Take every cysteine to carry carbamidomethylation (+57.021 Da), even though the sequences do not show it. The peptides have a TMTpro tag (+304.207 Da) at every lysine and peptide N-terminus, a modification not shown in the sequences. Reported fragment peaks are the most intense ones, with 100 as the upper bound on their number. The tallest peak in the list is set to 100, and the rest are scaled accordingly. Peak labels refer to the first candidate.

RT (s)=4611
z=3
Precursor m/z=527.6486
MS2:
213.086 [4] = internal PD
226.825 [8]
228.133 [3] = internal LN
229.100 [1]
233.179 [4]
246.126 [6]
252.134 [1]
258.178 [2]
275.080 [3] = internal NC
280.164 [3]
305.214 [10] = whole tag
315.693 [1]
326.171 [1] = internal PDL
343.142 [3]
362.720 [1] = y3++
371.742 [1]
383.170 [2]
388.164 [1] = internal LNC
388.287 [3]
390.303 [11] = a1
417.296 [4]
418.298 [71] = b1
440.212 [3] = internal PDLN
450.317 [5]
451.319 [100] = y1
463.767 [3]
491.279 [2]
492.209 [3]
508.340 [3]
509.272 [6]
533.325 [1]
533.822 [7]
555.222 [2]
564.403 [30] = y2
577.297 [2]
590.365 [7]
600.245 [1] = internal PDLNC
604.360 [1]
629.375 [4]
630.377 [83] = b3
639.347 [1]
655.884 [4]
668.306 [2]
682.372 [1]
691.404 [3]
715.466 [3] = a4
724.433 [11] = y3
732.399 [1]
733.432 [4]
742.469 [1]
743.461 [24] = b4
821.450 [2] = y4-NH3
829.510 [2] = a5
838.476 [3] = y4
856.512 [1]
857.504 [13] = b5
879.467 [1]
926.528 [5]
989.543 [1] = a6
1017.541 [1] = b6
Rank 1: LPDLNCLK
Probability correct: 0.99
Mods: only the fixed ones
Elemental formula: C58[13C]14H123N13[15N]4O19S
Calculated monoisotopic mass: 1579.9253 Da
Intensity explained: 78%
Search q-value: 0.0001
Protein: Large ribosomal subunit protein uL11 (rplK, P62432)
Species: Bdellovibrio bacteriovorus
Residues the ladder does not order: P2-D3

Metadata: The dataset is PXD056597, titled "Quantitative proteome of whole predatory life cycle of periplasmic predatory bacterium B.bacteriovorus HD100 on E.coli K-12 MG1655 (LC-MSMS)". The sample derives from Bdellovibrio bacteriovorus HD100. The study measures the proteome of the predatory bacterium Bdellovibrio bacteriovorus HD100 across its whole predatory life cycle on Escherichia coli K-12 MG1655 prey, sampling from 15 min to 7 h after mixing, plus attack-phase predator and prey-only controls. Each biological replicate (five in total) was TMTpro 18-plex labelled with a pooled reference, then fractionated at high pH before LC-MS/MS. The sample: strain: HD100 and K-12 MG1655; material: cell pellet; genotype: wild type; medium: Ca/HEPES buffer. Digestion protease: trypsin. Note that the instrument was Orbitrap Fusion Lumos.